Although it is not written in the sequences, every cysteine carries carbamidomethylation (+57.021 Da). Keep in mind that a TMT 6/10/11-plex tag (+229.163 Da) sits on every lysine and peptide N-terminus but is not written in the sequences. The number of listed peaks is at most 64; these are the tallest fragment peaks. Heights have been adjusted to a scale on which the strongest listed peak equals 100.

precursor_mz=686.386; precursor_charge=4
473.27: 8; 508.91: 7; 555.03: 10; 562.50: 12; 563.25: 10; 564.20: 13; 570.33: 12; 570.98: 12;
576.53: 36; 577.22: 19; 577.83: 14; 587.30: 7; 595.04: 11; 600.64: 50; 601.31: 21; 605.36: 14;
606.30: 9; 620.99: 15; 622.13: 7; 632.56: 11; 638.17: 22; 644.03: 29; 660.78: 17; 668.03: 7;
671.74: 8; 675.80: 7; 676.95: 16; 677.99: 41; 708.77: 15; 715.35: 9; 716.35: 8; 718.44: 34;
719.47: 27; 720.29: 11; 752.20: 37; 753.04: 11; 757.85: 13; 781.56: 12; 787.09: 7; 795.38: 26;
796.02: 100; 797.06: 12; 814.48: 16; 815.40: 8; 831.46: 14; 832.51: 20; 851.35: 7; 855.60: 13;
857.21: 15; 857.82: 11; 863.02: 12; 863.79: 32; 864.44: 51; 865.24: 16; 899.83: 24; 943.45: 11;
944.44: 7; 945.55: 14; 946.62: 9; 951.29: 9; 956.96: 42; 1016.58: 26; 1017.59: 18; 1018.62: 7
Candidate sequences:
  VEFLLNAHSSKDEVQNAVQR (99%)
Mods: only the fixed ones
Elemental formula: C114[13C]8H198N32[15N]2O37
Calculated monoisotopic mass: 2741.4866 Da
Bond coverage: 11 of 19
Protein match: Collagen alpha-3(VI) chain (COL6A3, P12111)
Protein positions: 1282-1301
Stretches of unproven order: V1-F3, S10-D12, Q15-N16, A17-R20
Ions assigned:
m/z 473.27: y4
m/z 508.91: b7++
m/z 576.53: y13+++
m/z 605.36: b3
m/z 620.99: b9++
m/z 675.80: y16+++
m/z 715.35: y6
m/z 718.44: b4
m/z 752.20: y11++
m/z 795.38: y12++
m/z 814.48: y7
m/z 815.40: y7 13C
m/z 831.46: b5
m/z 864.44: y13++
m/z 899.83: y14++
m/z 943.45: y8
m/z 944.44: y8 13C
m/z 945.55: b6
m/z 946.62: b6 13C
m/z 956.96: y15++
m/z 1016.58: b7
m/z 1017.59: b7 13C

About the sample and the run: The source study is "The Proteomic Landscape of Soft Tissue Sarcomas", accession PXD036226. The material is from Homo sapiens. Experimental condition: material: formalin-fixed paraffin-embedded tumour tissue; clinical group: soft tissue sarcoma; mixed: 10 sarcoma patient samples plus pooled reference; fraction: high-pH fraction 04. Enzyme used for proteolysis: trypsin. MS/MS on Orbitrap Fusion Lumos, fragmentation by CID. The fragment scans are low resolution (about ±0.5 m/z).